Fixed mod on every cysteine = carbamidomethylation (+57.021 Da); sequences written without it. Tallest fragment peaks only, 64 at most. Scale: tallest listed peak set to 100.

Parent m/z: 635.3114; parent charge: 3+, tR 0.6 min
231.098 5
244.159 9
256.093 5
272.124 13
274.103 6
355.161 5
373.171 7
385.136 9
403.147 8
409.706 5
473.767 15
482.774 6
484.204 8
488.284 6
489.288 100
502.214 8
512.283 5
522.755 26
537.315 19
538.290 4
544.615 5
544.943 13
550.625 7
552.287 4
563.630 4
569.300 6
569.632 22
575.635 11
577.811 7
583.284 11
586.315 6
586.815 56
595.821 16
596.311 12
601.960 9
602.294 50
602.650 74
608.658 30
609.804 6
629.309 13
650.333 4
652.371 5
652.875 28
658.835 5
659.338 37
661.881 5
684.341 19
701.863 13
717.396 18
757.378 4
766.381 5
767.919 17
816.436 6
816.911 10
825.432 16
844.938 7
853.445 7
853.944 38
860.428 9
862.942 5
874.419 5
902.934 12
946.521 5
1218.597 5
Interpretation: VGDTEK[Label:2H(4)]PEPER[Label:13C(6)]S[Phospho]PPNR[Label:13C(6)]
How sure: 99%
Modified residues: a SILAC label on K6, a heavy SILAC label on R11, phosphorylation on S12 and a heavy SILAC label on R16; Molecular formula: C63[13C]12H119[2H]4N24O31P; Error: -2.8 ppm; Backbone bonds with an ion: 8 of 15; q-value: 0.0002; Protein match: Splicing factor C9orf78 (C9orf78, Q9NZ63); Position in protein: 250-265
Peak annotations:
489.288: y4+
602.650: p-H3PO4+++
586.815: y10-H3PO4++
602.294: y15+++
853.944: y15-H3PO4++
659.338: b12-H3PO4++
652.875: y11-H3PO4++
522.755: y8++
717.396: y12-H3PO4++
767.919: y13-H3PO4++
825.432: y14-H3PO4++
473.767: y8-H3PO4++
272.124: b3+
701.863: y11++
629.309: p-H2O+++
544.943: y13+++
902.934: y15++
583.284: y14+++
816.911: y13++
860.428: b8+
502.214: b5+
484.204: b5-H2O+
403.147: internal GDTE
373.171: b4+
274.103: internal GDT
409.706: y6++
874.419: y14++
766.381: y12++
256.093: internal GDT-H2O
355.161: b4-H2O+
231.098: internal TE
946.521: y8-H3PO4+
538.290: y9-H3PO4++
757.378: y12-H2O++

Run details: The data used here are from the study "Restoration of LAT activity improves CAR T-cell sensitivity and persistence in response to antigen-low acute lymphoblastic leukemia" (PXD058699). The sample was prepared from Homo sapiens. Sample conditions: strain: Jurkat (CD22BBz CAR clone) co-incubated with NALM6; material: cells; time: 15 min co-incubation; extract: phosphopeptides (TiO2 and Fe-NTA enrichment); fraction: high pH fraction 6. The protein sample was treated with trypsin for digestion. Instrument and fragmentation method: Q Exactive HF-X, HCD.